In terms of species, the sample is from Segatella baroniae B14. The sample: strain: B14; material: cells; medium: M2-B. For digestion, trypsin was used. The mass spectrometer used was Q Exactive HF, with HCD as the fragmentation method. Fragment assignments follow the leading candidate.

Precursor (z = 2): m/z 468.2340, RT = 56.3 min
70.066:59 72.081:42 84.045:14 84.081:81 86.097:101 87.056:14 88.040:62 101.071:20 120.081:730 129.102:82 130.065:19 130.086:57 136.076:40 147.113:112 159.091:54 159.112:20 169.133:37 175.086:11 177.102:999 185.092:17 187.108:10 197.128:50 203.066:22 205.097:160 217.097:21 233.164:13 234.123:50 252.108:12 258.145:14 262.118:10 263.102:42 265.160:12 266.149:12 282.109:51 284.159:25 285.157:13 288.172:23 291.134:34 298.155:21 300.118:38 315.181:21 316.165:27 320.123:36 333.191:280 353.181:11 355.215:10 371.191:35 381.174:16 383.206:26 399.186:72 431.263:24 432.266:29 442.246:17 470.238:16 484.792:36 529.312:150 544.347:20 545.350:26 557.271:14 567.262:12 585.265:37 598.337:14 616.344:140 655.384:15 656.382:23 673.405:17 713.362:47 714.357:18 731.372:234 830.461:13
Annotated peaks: immonium P (70.066), immonium V (72.081), immonium K-NH3 (84.081), immonium D (88.040), immonium F (120.081), y1-H2O (129.102), y1-NH3 (130.086), y1 (147.113), immonium W (159.091), internal PV-CO (169.133), a2 (177.102), internal SP (185.092), internal PV (197.128), internal DS (203.066), b2 (205.097), internal FD (263.102), y4++ (265.160), internal SPV-H2O (266.149), internal DSP-H2O (282.109), internal SPV (284.159), internal DSP (300.118), y2-H2O (315.181), y2-NH3 (316.165), b3 (320.123), y2 (333.191), internal PVW (383.206), internal DSPV (399.186), internal SPVW (470.238), y4 (529.312), b6-H2O (585.265), y5-H2O (598.337), y5 (616.344), y6-H2O (713.362), y6 (731.372)
Proposed sequence: GFDSPVWK (0.99)
Mass error: -1.5 ppm | Explained intensity: 83% | Bonds covered: 5 of 7 | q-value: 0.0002 | From protein: Putative lipoprotein (PBR_0910, D8DVB0) | Taxon: Segatella baroniae | Residues whose order the peaks leave open: G1-F2, P5-V6